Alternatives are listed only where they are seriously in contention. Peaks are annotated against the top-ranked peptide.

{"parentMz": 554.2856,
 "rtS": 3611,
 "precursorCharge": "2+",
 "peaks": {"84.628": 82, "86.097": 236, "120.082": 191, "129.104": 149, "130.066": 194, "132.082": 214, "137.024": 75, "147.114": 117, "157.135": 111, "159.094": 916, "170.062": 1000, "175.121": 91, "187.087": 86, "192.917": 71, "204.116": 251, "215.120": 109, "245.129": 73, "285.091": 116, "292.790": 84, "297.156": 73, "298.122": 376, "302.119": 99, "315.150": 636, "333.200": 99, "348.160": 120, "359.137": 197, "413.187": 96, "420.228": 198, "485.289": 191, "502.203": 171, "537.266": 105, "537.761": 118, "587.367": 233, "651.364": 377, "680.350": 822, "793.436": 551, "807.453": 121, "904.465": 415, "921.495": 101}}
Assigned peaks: y1 +K at 147.11, y2 +W at 333.20, y3 +S at 420.23, y5 +PY at 680.35, y6 +I at 793.44, y7 +Q at 921.50, b2 +WQ at 315.15, y1-H2O at 129.10, y7-NH3 at 904.47, b2-NH3 at 298.12, int PYS at 348.16, L/I immonium at 86.10, W immonium at 159.09
Candidates, best first:
1. WQIPYSWK (0.99)
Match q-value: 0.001; Precursor neutral mass: 1106.557 Da

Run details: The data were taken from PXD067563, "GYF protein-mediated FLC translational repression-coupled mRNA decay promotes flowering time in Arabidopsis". The biological source of the sample is Arabidopsis thaliana. Protease: trypsin. The peptide ions were fragmented by HCD; the mass spectrometer was Orbitrap Eclipse.